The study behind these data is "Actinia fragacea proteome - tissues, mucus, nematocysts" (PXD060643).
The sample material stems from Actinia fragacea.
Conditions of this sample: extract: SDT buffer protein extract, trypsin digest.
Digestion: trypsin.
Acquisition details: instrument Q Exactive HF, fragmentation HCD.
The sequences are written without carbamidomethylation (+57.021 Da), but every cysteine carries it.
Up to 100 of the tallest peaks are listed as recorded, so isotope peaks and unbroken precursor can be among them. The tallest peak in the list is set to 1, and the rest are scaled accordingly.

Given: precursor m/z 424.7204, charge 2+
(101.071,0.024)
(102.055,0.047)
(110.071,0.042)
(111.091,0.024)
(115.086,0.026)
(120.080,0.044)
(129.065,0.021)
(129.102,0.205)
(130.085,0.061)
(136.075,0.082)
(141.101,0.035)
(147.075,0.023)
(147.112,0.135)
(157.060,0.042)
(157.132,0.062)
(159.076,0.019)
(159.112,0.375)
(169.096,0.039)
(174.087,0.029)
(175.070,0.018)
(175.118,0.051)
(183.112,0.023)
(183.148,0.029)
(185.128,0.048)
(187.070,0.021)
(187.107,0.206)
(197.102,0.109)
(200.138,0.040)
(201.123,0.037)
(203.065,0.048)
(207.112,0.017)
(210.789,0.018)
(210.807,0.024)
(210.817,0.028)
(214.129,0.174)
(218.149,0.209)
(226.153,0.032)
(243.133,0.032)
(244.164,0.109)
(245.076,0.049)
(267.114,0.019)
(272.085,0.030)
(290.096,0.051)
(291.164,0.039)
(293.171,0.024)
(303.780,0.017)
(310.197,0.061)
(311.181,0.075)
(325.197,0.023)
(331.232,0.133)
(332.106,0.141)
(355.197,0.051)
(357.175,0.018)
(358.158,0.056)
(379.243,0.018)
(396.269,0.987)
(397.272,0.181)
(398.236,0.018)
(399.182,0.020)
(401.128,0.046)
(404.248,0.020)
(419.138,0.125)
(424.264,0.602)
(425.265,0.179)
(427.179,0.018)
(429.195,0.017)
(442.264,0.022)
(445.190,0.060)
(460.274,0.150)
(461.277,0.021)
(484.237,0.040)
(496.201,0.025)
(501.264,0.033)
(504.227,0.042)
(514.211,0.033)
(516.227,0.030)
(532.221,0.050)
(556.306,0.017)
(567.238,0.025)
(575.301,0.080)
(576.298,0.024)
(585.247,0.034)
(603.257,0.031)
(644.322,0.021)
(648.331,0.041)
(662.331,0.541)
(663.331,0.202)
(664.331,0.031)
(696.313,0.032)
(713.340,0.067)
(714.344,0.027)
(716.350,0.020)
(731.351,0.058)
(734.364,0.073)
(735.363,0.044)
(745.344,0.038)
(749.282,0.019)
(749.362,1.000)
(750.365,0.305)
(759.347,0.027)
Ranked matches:
1) VSSDELAK | 99%
Modifications: none
Molecular formula: C35H61N9O15
Theoretical neutral mass: 847.4287 Da
Precursor mass error: -2.9 ppm
Explained intensity: 53%
Bond coverage: 7 of 7
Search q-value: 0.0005
Protein: Spectrin alpha chain, non-erythrocytic 1-like (LOC116308157, A0A6P8J9G7)
Protein positions: 1309-1316
Peptide ends: one end was not made by the enzyme
Assigned peaks: {"147.112": "y1", "218.149": "y2", "331.232": "y3", "460.274": "y4", "575.301": "y5", "662.331": "y6", "749.362": "y7", "187.107": "b2", "129.102": "y1-H2O", "130.085": "y1-NH3", "200.138": "y2-H2O", "201.123": "y2-NH3", "442.264": "y4-H2O", "644.322": "y6-H2O", "731.351": "y7-H2O", "169.096": "b2-H2O", "159.112": "a2", "147.075": "SS-CO internal", "157.060": "SS-H2O internal", "157.132": "LA-CO internal", "175.070": "SS internal", "185.128": "LA internal", "203.065": "SD internal", "243.133": "EL internal", "245.076": "DE internal", "272.085": "SSD-H2O internal", "290.096": "SSD internal", "332.106": "SDE internal", "358.158": "DEL internal", "419.138": "SSDE internal", "429.195": "DELA internal", "445.190": "SDEL internal", "102.055": "E immonium", "461.277": "y4 isotope", "663.331": "y6 isotope", "664.331": "y6 2nd isotope", "750.365": "y7 isotope"}